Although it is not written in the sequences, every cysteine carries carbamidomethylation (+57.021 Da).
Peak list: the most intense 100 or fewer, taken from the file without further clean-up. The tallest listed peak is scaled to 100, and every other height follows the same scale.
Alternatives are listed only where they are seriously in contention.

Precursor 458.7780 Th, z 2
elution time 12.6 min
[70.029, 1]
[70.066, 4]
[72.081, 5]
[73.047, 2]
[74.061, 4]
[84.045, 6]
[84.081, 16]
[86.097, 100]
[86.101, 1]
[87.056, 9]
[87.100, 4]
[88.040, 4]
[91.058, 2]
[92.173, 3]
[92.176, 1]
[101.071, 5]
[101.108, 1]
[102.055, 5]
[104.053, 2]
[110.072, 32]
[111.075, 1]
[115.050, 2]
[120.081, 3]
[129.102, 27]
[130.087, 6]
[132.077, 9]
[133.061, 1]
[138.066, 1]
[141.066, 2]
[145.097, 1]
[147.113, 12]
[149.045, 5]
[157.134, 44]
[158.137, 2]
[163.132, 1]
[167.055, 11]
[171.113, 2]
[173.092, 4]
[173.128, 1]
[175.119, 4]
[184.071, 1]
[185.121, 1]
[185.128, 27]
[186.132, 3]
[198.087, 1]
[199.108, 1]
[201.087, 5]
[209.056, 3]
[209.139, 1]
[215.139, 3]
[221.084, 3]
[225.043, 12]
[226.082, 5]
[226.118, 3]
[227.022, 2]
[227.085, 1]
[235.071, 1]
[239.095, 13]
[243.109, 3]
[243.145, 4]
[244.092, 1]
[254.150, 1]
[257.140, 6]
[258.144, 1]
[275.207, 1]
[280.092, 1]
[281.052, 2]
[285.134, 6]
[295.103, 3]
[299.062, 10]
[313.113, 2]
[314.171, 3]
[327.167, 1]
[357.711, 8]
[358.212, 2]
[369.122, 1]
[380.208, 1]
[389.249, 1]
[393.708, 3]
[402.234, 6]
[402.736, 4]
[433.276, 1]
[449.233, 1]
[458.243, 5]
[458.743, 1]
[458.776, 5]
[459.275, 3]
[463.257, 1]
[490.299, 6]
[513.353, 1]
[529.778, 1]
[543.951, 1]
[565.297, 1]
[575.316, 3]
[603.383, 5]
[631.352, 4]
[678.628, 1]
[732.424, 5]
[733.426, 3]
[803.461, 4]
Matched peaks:
imm(T): 74.06
imm(E-H2O): 84.05
imm(K-NH3): 84.08
imm(L/I): 86.10
imm(N): 87.06
imm(L/I) M+1: 87.10
imm(K): 101.11
imm(E): 102.06
y1-H2O: 129.10
y1-NH3: 130.09
y1: 147.11
a2: 157.13
a2 M+1: 158.14
int(AE-CO): 173.09
b2: 185.13
b2 M+1: 186.13
int(AE): 201.09
int(LT): 215.14
int(NK): 243.15
y2: 275.21
b3: 314.17
y6-H2O^2: 357.71
y6-H2O^2 M+1: 358.21
y3: 389.25
y7^2: 402.23
y7^2 M+1: 402.74
precursor^2: 458.78
precursor^2 M+1: 459.28
y4: 490.30
y5: 603.38
y6: 732.42
y6 M+1: 733.43
y7: 803.46
Peptide matches: {"LAELTNKK": "near certain"}
Modifications: none
Formula: C40H73N11O13
Precursor mass error: +2.7 ppm
Share of listed intensity explained: 61%
Backbone bonds with an ion: 7 of 7
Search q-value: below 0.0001
Source protein: Iron(III) ABC transporter, periplasmic iron-compound-binding protein (fbpA, B6EL20)
Position in protein: 84-91
Order not shown by the fragments: none

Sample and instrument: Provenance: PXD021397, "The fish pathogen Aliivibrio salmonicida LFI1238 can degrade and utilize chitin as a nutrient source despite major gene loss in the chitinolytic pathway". The sample was sourced from Aliivibrio salmonicida LFI1238. The study tests whether the fish pathogen Aliivibrio salmonicida LFI1238 can degrade and use chitin despite gene decay in its chitinolytic pathway. Proteomics was done on cultures grown on beta-chitin as the sole carbon source, split into supernatant, cell pellet and substrate-bound fractions, to detect the chitinase and lytic polysaccharide monooxygenases. Experimental condition: strain: LFI1238; medium: minimal medium with 1% beta-chitin as sole carbon source; time: mid-exponential phase. The sample was digested using trypsin. Instrument used: Q Exactive. Fragmentation used: HCD.